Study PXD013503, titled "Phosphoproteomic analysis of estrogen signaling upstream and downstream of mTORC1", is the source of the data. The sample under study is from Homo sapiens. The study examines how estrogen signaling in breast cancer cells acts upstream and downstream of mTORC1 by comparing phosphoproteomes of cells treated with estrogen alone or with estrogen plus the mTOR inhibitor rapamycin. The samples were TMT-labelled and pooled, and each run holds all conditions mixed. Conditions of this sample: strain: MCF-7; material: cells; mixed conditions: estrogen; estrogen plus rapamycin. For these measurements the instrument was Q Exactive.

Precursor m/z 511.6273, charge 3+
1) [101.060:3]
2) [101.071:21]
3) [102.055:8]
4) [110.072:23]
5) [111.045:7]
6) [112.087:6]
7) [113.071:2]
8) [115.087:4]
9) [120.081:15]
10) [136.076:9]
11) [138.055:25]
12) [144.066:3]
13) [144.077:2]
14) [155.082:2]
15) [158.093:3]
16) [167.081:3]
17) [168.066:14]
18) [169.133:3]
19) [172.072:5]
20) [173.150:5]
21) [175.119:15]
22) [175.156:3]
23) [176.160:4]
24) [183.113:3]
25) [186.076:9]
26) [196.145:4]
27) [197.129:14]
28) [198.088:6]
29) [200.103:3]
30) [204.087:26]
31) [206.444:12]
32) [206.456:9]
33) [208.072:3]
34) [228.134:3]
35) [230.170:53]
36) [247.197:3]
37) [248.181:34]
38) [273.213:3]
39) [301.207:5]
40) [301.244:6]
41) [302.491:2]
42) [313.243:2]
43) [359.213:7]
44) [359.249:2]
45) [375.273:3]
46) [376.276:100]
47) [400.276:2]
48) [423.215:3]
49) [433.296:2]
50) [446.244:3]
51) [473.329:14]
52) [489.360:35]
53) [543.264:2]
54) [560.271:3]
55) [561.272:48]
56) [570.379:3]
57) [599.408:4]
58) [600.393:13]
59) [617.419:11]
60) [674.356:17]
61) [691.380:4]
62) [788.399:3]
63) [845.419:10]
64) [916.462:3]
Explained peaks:
y1+	376.276
y2+	489.360
y3+	617.419
b1+	359.213
b2+	446.244
b3+	561.272
b4+	674.356
b5+	788.399
b6+	845.419
b7+	916.462
y1-NH3+	359.249
y3-H2O+	599.408
y3-NH3+	600.393
b3-H2O+	543.264
immonium Q	101.071
immonium E	102.055
intact tag	230.170
Suggested sequence: (tmt)-ESDLNGAQIK(tmt)
Confidence: 0.90
Not ruled out: (tmt)-EEEAQVELK(tmt) (0.05)
Modified residues: a TMT 6/10/11-plex tag on the N-terminus and a TMT 6/10/11-plex tag on K10 | Precursor mass error: -0.7 ppm | Explained intensity: 50% | Residues whose order the peaks leave open: none